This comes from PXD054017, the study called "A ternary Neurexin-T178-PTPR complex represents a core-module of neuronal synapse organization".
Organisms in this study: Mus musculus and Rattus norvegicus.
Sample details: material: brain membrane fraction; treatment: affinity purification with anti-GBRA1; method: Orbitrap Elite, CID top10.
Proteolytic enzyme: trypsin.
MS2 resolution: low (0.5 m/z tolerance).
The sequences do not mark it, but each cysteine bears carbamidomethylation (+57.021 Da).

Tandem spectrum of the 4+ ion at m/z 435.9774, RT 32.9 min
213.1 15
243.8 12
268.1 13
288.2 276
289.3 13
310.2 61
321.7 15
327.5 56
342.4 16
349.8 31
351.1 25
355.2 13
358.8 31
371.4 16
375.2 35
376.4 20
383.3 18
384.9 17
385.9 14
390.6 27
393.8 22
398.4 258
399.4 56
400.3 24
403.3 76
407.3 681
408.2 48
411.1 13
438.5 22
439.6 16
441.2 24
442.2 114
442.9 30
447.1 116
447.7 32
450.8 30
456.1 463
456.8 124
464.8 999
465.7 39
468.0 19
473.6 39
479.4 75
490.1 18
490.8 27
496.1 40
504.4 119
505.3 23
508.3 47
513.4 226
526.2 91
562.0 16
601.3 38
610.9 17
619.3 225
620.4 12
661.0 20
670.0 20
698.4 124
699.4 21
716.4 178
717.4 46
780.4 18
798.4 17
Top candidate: KRDEATLNPPDTDIR, high
Modifications: none | Mass error: +0.2 ppm | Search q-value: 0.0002 | Measured neutral mass: 1739.880 Da | Order taken from the database: K1-N8, I14-R15
Labelled peaks:
288.2 → y2
398.4 → y7-H2O(2+)
403.3 → y3
407.3 → y7(2+)
447.1 → b12(3+)
504.4 → y4
505.3 → y4 iso1
513.4 → b9(2+)
601.3 → y5-H2O
619.3 → y5
620.4 → y5 iso1
670.0 → b12(2+)
698.4 → y6-H2O
716.4 → y6
717.4 → y6 iso1